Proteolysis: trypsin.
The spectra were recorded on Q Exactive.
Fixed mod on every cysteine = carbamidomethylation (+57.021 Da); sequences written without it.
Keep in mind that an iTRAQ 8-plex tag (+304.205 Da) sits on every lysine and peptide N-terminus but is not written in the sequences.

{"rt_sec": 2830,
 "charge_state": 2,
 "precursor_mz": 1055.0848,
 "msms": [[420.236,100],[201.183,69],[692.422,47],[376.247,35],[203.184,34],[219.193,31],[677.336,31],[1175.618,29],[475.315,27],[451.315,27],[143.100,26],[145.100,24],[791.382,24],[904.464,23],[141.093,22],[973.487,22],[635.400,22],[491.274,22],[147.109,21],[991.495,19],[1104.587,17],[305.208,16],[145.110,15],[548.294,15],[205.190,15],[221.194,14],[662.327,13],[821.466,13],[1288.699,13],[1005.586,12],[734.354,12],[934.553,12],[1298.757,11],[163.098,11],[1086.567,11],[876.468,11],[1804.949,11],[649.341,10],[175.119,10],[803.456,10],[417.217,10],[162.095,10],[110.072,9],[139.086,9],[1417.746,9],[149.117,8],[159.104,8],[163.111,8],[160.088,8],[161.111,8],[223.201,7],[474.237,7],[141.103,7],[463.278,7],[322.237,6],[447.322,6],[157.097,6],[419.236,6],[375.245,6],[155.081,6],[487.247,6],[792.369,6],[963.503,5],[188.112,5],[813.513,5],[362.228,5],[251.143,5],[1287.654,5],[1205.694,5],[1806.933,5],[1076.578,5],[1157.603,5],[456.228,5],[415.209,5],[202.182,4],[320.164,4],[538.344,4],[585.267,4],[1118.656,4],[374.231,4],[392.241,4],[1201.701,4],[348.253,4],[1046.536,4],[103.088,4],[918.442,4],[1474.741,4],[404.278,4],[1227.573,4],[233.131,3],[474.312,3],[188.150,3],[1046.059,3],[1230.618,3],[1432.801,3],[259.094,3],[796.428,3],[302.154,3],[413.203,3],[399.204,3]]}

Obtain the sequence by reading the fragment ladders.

The precursor appears at m/z 1055.0848 with charge 2+; its neutral mass is 2108.155 Da.

y series, C-terminal residue first, counted from water plus a proton (19.018):
y1 451.315: +432.297 = K(+304.21)
y2 538.344: +87.029 = S
y3 635.400: +97.056 = P
y4 692.422: +57.022 = G
y5 821.466: +129.044 = E
y6 934.553: +113.087 = L/I
y7 1005.586: +71.033 = A
y8 1118.656: +113.070 = L/I
y9 1205.694: +87.038 = S
Between the last y ion and the whole peptide (MH+): 903.47 = a gap, not read here

b series | from N-terminus | start H+ (1.007):
b1 420.236: +419.229 = D with the terminal +304.21
b2 491.274: +71.038 = A
b3 548.294: +57.020 = G
b4 677.336: +129.042 = E
b5 734.354: +57.018 = G
b6 791.382: +57.028 = G
b7 904.464: +113.082 = L/I
b8 991.495: +87.031 = S
b9 1104.587: +113.092 = L/I
b10 1175.618: +71.031 = A
b11 1288.699: +113.081 = L/I
b12 1417.746: +129.047 = E

Match = DAGEGGLSLAIEGPSK, mass (calc.) = 2108.157 Da. Caveat: nothing in these steps tells L from I.

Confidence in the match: confident
Explained peaks: 451.315 [y(1)] | 538.344 [y(2)] | 635.400 [y(3)] | 692.422 [y(4)] | 821.466 [y(5)] | 934.553 [y(6)] | 1005.586 [y(7)] | 1118.656 [y(8)] | 1205.694 [y(9)] | 420.236 [b(1)] | 491.274 [b(2)] | 548.294 [b(3)] | 677.336 [b(4)] | 734.354 [b(5)] | 791.382 [b(6)] | 904.464 [b(7)] | 991.495 [b(8)] | 1104.587 [b(9)] | 1175.618 [b(10)] | 1288.699 [b(11)] | 1417.746 [b(12)] | 1474.741 [b(13)] | 803.456 [y(5)-H2O] | 973.487 [b(8)-H2O] | 1086.567 [b(9)-H2O] | 1157.603 [b(10)-H2O] | 392.241 [a(1)] | 463.278 [a(2)] | 649.341 [a(4)] | 876.468 [a(7)] | 963.503 [a(8)] | 1076.578 [a(9)] | 155.081 [internal GP]